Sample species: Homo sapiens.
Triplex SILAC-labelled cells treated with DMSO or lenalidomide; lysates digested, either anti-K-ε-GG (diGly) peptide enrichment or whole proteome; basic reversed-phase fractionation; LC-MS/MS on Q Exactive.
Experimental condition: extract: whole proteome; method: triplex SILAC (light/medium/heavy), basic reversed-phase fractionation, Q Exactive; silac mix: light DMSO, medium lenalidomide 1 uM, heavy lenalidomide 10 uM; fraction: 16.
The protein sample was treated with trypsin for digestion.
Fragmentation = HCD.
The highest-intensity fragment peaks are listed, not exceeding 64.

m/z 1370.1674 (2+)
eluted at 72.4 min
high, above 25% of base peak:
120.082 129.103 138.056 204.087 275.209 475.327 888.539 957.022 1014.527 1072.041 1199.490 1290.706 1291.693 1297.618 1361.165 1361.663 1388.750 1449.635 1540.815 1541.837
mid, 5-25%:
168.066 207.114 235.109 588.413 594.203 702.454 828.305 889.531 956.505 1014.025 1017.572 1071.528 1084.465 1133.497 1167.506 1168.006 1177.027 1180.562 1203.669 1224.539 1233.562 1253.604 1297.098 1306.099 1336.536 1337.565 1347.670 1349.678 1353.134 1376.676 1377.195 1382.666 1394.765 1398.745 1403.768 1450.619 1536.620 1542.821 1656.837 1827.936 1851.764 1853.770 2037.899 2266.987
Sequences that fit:
1) SFFTDDDKQDHLSWEWNLSIKK | 0.99
Chemical formula: C125H179N31O39
Calculated monoisotopic mass: 2738.2976 Da
Error: +8.2 ppm
Bonds covered: 16 of 21
Taxon: Homo sapiens
Neutral mass: 2738.320 Da
Ions assigned:
| m/z | ion |
|---|---|
| 275.209 | y2 |
| 475.327 | y4 |
| 588.413 | y5 |
| 702.454 | y6 |
| 888.539 | y7 |
| 1017.572 | y8 |
| 1203.669 | y9 |
| 1290.706 | y10 |
| 1403.768 | y11 |
| 1540.815 | y12 |
| 956.505 | y15++ |
| 1014.025 | y16++ |
| 1071.528 | y17++ |
| 235.109 | b2 |
| 828.305 | b7 |
| 1084.465 | b9 |
| 1199.490 | b10 |
| 1336.536 | b11 |
| 1449.635 | b12 |
| 1851.764 | b15 |
| 2037.899 | b16 |
| 1297.098 | b21++ |
| 129.103 | y1-H2O |
| 1167.506 | b19-H2O++ |
| 1168.006 | b19-NH3++ |
| 1224.539 | b20-NH3++ |
| 207.114 | a2 |
| 1361.165 | precursor-H2O++ |
| 1361.663 | precursor-NH3++ |
| 120.082 | Imm-F |
| 1014.527 | y16++ M+1 |